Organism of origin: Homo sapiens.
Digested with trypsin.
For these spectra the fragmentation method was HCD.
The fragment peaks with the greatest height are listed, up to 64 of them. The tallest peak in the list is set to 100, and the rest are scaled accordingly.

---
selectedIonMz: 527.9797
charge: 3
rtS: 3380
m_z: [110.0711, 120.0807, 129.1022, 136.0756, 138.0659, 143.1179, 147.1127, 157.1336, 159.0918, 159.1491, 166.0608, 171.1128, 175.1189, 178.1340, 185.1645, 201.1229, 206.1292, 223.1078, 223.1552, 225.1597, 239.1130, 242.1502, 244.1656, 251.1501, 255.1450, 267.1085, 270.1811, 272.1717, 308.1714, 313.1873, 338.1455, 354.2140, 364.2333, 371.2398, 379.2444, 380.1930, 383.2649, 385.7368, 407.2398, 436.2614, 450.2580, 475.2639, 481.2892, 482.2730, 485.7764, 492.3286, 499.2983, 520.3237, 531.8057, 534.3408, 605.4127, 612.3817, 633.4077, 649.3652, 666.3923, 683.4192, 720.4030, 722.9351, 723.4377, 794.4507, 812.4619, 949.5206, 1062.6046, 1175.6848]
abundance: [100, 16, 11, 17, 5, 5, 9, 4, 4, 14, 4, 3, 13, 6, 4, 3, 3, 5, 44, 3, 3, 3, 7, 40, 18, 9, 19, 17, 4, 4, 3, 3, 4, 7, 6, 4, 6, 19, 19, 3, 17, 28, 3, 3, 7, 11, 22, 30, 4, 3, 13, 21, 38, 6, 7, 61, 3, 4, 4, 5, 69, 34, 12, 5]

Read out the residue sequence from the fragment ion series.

The neutral mass of the precursor (m/z 527.9797, 3+) is 1580.917 Da.

y series, C-terminal residue first, counted from water plus a proton (19.018):
y1 175.1189: +156.1011 = R
y2 272.1717: +97.0528 = P
y3 371.2398: +99.0681 = V
y4 499.2983: +128.0585 = Q
y5 612.3817: +113.0834 = L/I
y6 683.4192: +71.0375 = A
y7 812.4619: +129.0427 = E
y8 949.5206: +137.0587 = H
y9 1062.6046: +113.0840 = L/I
y10 1175.6848: +113.0802 = L/I
MH+ exceeds the last y ion by 406.24, corresponding to a gap of unknown composition

The b series goes from the N-terminus, and its starting value is a proton (1.007):
b2 251.1501: +250.1428 = maybe H + L/I; order not shown
b3 308.1714: +57.0213 = G
b4 407.2398: +99.0684 = V
b5 520.3237: +113.0839 = L/I
b6 633.4077: +113.0840 = L/I

Together the steps give [gap 250.1428]GVLLHEALQVPR, with each open stretch written as its mass. Any L could be I.

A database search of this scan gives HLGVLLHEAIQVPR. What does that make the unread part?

Gap 250.1428 -> HL (250.143)
The whole peptide comes to 1580.915 Da, against 1580.917 measured.

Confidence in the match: very strong, 99%
Peak assignments: H immonium at 110.0711, LG-CO internal at 143.1179, LG internal at 171.1128, y1 at 175.1189, a2 at 223.1552, HE-CO internal at 239.1130, IQ internal at 242.1502, b2 at 251.1501, y2-NH3 at 255.1450, HE internal at 267.1085, LGV internal at 270.1811, y2 at 272.1717, b3 at 308.1714, AIQ internal at 313.1873, HEA internal at 338.1455, y3-NH3 at 354.2140, LLH internal at 364.2333, y3 at 371.2398, a4 at 379.2444, LHE internal at 380.1930, LGVL internal at 383.2649, b7++ at 385.7368, b4 at 407.2398, b8++ at 450.2580, y8++ at 475.2639, y4-H2O at 481.2892, y4-NH3 at 482.2730, b9++ at 485.7764, a5 at 492.3286, y4 at 499.2983, b5 at 520.3237, y9++ at 531.8057, a6 at 605.4127, y5 at 612.3817, b6 at 633.4077, y12++ at 666.3923, y6 at 683.4192, y13++ at 722.9351, y13++ iso1 at 723.4377, y7-H2O at 794.4507, y7 at 812.4619, y8 at 949.5206, y9 at 1062.6046, y10 at 1175.6848